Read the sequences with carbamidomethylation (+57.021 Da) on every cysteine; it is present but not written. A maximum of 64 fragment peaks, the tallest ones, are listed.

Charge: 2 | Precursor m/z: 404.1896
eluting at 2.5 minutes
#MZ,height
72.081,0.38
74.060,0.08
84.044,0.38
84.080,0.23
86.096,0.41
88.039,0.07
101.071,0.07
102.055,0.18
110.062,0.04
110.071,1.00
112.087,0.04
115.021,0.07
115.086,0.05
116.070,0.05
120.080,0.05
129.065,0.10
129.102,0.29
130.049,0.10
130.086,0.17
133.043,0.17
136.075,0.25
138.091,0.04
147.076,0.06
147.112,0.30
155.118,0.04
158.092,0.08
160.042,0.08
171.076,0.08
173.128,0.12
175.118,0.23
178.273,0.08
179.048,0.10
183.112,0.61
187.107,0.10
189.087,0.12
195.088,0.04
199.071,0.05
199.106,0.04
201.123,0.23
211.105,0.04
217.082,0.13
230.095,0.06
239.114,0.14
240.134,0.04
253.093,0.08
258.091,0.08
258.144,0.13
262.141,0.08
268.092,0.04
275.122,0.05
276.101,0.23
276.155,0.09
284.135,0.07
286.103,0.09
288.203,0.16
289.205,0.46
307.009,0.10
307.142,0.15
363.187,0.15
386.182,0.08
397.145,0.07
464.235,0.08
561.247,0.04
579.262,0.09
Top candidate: EVDTSEK
Assignment confidence: 0.90
Competing matches: none found
Monoisotopic mass: 806.3658 Da | Mass error: -1.4 ppm | Intensity explained: 32% | Backbone bonds with an ion: 5 of 6 | Protein: Nucleobindin-1 (NUCB1, Q02818) | Location: 440-446 | Neutral mass: 806.365 Da
Matched peaks: {"84.044": "E-H2O immonium", "72.081": "V immonium", "147.112": "y1", "129.102": "y1-H2O", "201.123": "a2", "84.080": "K-NH3 immonium", "102.055": "a1", "130.086": "y1-NH3", "363.187": "y3", "258.144": "y2-H2O", "276.155": "y2", "579.262": "y5", "74.060": "T immonium", "464.235": "y4", "88.039": "D immonium", "211.105": "b2-H2O", "561.247": "y5-H2O"}

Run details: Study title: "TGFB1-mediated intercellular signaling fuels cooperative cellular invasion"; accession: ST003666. Sample from Homo sapiens. Experimental condition: material: conditioned medium; strain: follower subpopulation. Proteins were digested with trypsin. Fragmentation was carried out by HCD, with Thermo Orbitrap Fusion Lumos Tribrid as the instrument.